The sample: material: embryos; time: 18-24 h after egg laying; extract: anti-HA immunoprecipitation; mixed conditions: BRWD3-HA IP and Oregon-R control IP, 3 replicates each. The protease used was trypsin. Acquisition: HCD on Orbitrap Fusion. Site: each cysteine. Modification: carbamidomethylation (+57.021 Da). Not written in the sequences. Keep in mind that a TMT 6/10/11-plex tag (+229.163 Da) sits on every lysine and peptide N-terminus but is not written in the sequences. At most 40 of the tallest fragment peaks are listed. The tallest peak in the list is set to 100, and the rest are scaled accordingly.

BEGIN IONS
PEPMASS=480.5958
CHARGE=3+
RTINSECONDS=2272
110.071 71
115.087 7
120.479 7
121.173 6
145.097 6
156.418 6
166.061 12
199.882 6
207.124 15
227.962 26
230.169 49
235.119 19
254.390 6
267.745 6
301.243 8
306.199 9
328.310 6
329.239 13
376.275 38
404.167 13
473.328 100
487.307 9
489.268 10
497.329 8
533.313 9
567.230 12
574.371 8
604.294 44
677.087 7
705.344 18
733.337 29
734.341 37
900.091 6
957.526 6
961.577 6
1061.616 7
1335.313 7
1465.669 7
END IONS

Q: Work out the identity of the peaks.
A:
| m/z | ion |
|---|---|
| 376.275 | y1 +K |
| 473.328 | y2 +P |
| 329.239 | b1 +V |
| 489.268 | b2 +C |
| 604.294 | b3 +D |
| 733.337 | b4 +E |
| 301.243 | a1 |
| 705.344 | a4 |
| 207.124 | PH-CO internal |
| 235.119 | PH internal |
| 110.071 | imm. H |
| 230.169 | tag ion |

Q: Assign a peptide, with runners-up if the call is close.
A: VCDEPHPK
Reliability: 99%